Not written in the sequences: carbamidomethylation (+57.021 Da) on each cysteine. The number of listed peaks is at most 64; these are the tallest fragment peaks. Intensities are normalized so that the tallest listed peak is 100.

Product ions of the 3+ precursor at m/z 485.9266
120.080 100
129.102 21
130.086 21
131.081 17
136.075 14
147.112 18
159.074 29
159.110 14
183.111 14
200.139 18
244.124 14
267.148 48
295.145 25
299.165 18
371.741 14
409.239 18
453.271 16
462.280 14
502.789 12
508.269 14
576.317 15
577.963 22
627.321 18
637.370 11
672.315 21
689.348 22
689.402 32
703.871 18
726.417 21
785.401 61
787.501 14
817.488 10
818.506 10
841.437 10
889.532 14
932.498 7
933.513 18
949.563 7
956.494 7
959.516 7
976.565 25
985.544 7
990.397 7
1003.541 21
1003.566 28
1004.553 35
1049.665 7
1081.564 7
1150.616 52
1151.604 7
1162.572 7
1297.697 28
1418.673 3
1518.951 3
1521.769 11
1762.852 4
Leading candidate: SAFFADKLNLAMK
Posterior probability: 99%
Also possible: -
Monoisotopic mass: 1454.7592 Da
Error: -0.8 ppm
Share of listed intensity explained: 37%
Backbone bonds with an ion: 8 of 12
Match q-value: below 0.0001
Species: Cyprinus carpio
Stretches of unproven order: S1-A2, A5-D6, L10-M12
Explained peaks:
120.080 immonium F
1150.616 y10
689.402 y6
159.074 b2
1003.566 y9
1297.697 y11
130.086 y1-NH3
129.102 y1-H2O
147.112 y1
131.081 a2
576.317 y5
462.280 y4
817.488 y7
985.544 y9-H2O

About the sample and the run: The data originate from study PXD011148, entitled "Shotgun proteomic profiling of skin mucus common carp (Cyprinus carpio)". Species: Cyprinus carpio. Recorded for this sample: material: skin mucus; treatment: Ichthyophthirius multifiliis exposure by cohabitation; time: 1 day post-exposure; group: exposed 1 day. The protease used was trypsin. The instrument was TripleTOF 5600.